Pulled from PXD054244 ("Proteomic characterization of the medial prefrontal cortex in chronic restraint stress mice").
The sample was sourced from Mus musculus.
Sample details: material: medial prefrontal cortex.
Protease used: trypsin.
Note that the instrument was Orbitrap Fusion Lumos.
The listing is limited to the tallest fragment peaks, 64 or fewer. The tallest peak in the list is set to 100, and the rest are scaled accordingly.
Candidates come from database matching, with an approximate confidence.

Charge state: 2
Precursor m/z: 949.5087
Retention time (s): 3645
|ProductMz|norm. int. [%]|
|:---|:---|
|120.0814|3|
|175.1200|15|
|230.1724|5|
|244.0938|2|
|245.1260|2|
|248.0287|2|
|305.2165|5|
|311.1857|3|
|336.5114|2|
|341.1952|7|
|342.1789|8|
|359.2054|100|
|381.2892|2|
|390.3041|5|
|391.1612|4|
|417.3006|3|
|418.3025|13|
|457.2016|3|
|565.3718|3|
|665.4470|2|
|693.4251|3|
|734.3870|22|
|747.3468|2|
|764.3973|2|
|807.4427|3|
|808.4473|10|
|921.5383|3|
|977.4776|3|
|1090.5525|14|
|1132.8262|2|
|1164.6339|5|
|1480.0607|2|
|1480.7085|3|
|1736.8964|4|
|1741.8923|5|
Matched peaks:
m/z 175.1200: y1
m/z 359.2054: y3
m/z 734.3870: y6
m/z 977.4776: y8
m/z 1090.5525: y9
m/z 1480.7085: y12
m/z 418.3025: b1
m/z 565.3718: b2
m/z 693.4251: b3
m/z 808.4473: b4
m/z 921.5383: b5
m/z 1164.6339: b7
m/z 245.1260: y2-NH3
m/z 341.1952: y3-H2O
m/z 342.1789: y3-NH3
m/z 457.2016: y4-NH3
m/z 390.3041: a1
m/z 244.0938: QD internal
m/z 391.1612: FQD internal
m/z 120.0814: F immonium
m/z 305.2165: whole tag
Suggested sequence: [TMTpro]-LFQDLQDLFDPSR (prob. 99%)
Modifications: a TMTpro tag on the N-terminus | Theoretical neutral mass: 1896.9906 Da | Precursor error: +6.4 ppm | Bond coverage: 8 of 12 | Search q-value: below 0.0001 | Residues the ladder does not order: Q6-D7, L8-D10, P11-S12